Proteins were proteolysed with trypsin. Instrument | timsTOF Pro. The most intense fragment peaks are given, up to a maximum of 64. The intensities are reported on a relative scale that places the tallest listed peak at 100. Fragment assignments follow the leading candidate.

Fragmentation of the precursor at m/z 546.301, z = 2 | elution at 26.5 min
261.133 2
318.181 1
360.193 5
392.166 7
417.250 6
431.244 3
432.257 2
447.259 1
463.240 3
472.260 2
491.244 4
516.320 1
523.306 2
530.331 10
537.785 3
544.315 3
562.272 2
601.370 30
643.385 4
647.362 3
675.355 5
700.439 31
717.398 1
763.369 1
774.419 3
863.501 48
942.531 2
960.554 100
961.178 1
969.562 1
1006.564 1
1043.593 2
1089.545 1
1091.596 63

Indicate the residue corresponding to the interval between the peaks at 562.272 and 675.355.
Gap of 113.083 observed, consistent with residue mass 113.084 for leucine or isoleucine (L/I).

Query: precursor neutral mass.
In daltons, 1090.587, from (m/z − 1.00728) × 2.

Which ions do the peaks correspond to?
y3 = 318.18 | y4 = 417.25 | y5 = 530.33 | y6 = 601.37 | y7 = 700.44 | y8 = 863.50 | y8 2+ = 432.26 | y9 = 960.55 | b3 = 392.17 | b5 = 562.27 | b6 = 675.36 | b7 = 774.42 | a6 = 647.36 | parent-NH3 2+ = 537.79 | parent = 1091.60 | PYV internal = 360.19 | YVAL internal = 447.26 | PYVAL internal = 544.32 | PYVALV internal = 643.39

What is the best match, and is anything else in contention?
#1 MPYVALVGNK 99%

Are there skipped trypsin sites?
Missed cleavages: none.